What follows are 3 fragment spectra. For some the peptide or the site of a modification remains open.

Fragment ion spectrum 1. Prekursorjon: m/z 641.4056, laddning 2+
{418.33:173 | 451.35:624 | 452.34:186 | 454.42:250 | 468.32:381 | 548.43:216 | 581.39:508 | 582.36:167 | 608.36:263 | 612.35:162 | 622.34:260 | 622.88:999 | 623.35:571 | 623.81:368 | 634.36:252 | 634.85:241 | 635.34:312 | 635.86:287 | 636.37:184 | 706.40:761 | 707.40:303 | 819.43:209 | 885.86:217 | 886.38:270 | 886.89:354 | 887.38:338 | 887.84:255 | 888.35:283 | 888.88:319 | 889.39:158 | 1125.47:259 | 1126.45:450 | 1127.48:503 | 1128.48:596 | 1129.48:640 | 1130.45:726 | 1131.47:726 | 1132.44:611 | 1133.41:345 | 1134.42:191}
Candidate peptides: no peptide assigned

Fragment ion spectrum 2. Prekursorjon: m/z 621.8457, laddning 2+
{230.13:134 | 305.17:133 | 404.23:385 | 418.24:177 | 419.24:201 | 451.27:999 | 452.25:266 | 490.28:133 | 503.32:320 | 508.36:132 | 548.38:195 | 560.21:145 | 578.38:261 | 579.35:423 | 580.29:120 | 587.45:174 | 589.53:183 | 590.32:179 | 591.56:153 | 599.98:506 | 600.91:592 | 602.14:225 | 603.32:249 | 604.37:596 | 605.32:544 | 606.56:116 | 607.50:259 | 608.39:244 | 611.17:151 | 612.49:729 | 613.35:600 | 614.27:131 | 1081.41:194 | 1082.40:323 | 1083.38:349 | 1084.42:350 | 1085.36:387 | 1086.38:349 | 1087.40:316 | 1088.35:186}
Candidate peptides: unidentified

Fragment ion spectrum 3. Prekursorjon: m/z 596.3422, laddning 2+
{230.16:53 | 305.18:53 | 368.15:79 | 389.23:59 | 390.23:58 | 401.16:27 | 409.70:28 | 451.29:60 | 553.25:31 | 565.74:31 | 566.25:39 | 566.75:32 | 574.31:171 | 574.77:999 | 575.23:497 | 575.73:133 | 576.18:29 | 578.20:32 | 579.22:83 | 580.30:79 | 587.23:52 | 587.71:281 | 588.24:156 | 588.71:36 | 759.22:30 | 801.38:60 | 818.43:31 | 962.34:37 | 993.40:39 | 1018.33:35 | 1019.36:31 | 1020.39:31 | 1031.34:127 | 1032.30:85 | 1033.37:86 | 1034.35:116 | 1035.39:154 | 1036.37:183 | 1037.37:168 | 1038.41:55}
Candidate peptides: unknown

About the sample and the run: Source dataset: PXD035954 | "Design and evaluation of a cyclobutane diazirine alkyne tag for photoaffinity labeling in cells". In terms of species, the sample is from Homo sapiens. The sample was digested using trypsin. How were the spectra acquired? On Orbitrap Fusion Lumos, using CID. Fragments were measured at unit resolution, so match them within 0.5 m/z.